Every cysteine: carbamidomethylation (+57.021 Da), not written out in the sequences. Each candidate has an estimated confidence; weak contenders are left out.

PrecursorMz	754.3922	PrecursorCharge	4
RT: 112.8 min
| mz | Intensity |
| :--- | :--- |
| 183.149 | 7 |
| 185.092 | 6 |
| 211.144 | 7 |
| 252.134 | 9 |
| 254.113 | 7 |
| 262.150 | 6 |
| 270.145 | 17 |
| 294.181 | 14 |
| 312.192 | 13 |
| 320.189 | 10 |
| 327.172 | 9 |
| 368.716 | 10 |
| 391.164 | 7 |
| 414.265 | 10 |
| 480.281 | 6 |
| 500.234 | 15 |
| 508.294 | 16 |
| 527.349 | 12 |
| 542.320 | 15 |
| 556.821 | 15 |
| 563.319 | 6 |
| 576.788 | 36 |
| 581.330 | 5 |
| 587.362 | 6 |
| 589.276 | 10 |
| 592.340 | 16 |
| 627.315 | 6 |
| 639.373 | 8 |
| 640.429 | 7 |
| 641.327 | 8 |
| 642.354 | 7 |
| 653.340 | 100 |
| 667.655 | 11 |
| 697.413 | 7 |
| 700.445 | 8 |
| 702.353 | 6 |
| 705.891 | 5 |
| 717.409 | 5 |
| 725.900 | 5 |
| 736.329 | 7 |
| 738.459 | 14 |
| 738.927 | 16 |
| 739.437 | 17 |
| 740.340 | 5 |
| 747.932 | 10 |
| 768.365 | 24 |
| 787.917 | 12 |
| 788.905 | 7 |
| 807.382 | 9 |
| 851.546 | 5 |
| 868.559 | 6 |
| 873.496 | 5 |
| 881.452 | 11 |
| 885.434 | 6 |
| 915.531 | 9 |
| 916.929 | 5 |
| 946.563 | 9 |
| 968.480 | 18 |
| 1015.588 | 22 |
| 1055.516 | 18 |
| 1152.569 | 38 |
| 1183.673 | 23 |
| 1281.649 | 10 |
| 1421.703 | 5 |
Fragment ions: 262.15 = y2; 653.34 = y5; 327.17 = y5++; 768.37 = y6; 881.45 = y7; 968.48 = y8; 1055.52 = y9; 1152.57 = y10; 576.79 = y10++; 627.32 = y11++; 1421.70 = y13; 702.35 = b6-H2O; 252.13 = int(TPA-H2O); 270.15 = int(TPA); 294.18 = int(PLT-H2O); 312.19 = int(PLT); 480.28 = int(PAPLT); 500.23 = int(PSSLD); 563.32 = int(PPLSPA); 581.33 = int(PLTPAT)
Candidates, best first:
* HIKDEPPPLSPAPLTPATPSSLDPFFSR	strong
Modifications: none
Calculated mass: 3013.5549 Da
Precursor error: -5.0 ppm
Explained intensity: 46%
Protein's organism: Homo sapiens

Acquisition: Sample from Homo sapiens. Recorded for this sample: strain: BT-474; material: cultured breast cancer cells; extract: phosphopeptide enrichment; fraction: 1. Fragment ions were generated by HCD.